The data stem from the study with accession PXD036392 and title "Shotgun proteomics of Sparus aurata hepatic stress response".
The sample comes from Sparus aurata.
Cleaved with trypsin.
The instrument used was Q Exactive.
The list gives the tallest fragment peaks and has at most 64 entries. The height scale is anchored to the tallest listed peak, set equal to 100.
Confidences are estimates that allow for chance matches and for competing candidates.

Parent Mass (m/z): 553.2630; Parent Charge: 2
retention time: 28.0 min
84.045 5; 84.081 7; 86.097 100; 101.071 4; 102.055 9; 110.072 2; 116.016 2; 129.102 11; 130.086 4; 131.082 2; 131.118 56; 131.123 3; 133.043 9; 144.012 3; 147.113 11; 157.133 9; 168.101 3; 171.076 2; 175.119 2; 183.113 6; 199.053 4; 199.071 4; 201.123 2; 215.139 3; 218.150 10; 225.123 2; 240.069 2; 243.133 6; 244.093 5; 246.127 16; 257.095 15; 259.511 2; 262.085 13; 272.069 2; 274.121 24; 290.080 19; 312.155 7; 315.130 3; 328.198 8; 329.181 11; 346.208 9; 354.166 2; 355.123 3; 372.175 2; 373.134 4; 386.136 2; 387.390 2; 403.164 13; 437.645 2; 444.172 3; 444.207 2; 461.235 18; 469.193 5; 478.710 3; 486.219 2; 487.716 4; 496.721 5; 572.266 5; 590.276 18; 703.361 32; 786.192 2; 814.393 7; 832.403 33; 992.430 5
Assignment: LC[+57.0215]ELEDQAK (high)
Mods: carbamidomethylation on C2
Molecular formula: C45H76N12O18S
Monoisotopic mass: 1104.5121 Da
Mass error: -0.6 ppm
Cleavages seen: 8 of 8
Stretches of unproven order: none
Fragment matches:
- imm(E-18), 84.05
- imm(K-17), 84.08
- imm(L/I), 86.10
- imm(Q), 101.07
- imm(E), 102.06
- y1-18, 129.10
- y1-17, 130.09
- imm(C(cam)), 133.04
- y1, 147.11
- y2-17, 201.12
- int. EL-28, 215.14
- y2, 218.15
- int. EL-18, 225.12
- int. EL, 243.13
- int. DQ, 244.09
- a2, 246.13
- int. C[+57.0215]E-28, 262.09
- int. C[+57.0215]E-18, 272.07
- b2, 274.12
- int. C[+57.0215]E, 290.08
- int. DQA, 315.13
- y3-18, 328.20
- y3-17, 329.18
- y3, 346.21
- int. ELE-18, 354.17
- int. EDQ-18, 355.12
- int. ELE, 372.18
- int. EDQ, 373.13
- b3, 403.16
- int. EDQA, 444.17
- y4-17, 444.21
- y4, 461.24
- int. LEDQ, 486.22
- y8-18^2+, 487.72
- y8^2+, 496.72
- y5-18, 572.27
- y5, 590.28
- y6, 703.36
- y7-18, 814.39
- y7, 832.40
- y8, 992.43